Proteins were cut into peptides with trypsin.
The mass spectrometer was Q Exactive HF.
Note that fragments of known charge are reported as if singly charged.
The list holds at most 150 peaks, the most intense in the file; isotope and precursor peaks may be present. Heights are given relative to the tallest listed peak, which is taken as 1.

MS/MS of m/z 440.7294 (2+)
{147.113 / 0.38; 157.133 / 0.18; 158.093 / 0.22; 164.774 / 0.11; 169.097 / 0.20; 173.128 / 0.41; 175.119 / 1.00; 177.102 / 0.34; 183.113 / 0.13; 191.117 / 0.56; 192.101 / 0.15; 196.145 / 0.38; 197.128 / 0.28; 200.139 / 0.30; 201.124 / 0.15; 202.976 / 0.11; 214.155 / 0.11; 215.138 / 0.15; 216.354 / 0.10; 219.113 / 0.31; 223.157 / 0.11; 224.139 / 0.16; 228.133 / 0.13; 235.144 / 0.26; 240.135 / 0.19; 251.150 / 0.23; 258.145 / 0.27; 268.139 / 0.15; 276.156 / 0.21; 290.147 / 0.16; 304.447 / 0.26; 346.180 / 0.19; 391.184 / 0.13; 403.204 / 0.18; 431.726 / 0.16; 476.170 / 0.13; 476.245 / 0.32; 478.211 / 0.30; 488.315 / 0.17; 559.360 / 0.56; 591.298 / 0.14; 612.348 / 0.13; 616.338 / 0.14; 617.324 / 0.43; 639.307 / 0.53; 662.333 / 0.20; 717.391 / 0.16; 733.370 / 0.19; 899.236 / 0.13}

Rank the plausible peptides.
1. FAAISDEK [90%]

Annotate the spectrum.
191.117,a2
147.113,y1
219.113,b2
478.211,y4
258.145,y2-H2O
276.156,y2
662.333,y6
733.370,y7
431.726,precursor-H2O²⁺
290.147,b3
591.298,y5
391.184,y3

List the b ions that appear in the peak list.
b2 and b3.

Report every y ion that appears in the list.
y1, y2, y3, y4, y5, y6 and y7.